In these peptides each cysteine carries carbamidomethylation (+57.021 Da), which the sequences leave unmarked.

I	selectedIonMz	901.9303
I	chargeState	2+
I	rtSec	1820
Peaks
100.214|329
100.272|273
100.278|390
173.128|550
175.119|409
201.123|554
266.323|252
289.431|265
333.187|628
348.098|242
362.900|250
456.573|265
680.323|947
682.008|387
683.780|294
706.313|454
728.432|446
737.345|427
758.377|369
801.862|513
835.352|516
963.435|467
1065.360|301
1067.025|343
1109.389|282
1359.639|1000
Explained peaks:
* 175.119 = y1 +R
* 333.187 = y3 +GT
* 706.313 = y7
* 835.352 = y8 +E
* 963.435 = y9 +K
* 1359.639 = y13
* 680.323 = y13²⁺
* 737.345 = y14²⁺ +N
* 801.862 = y15²⁺ +E
* 201.123 = b2 +TV
* 173.128 = a2
ID: TVENPEGLKESNGDGTR, very high
Modified residues: none | Molecular formula: C72H119N23O31 | Precursor mass error: +1.0 ppm

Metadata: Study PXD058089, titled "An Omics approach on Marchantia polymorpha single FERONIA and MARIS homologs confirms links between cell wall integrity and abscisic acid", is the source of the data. Source organism: Marchantia polymorpha. Experimental condition: run type: fraction series; material: thallus with rhizoids; pooled conditions: Tak-1, Tak-2, Mpfer-1, Mpmri-1; extract: strong cation exchange fractionation; fraction: SCX fraction 6. Enzyme: trypsin. Instrument used: Q Exactive Plus. Fragmentation used: HCD.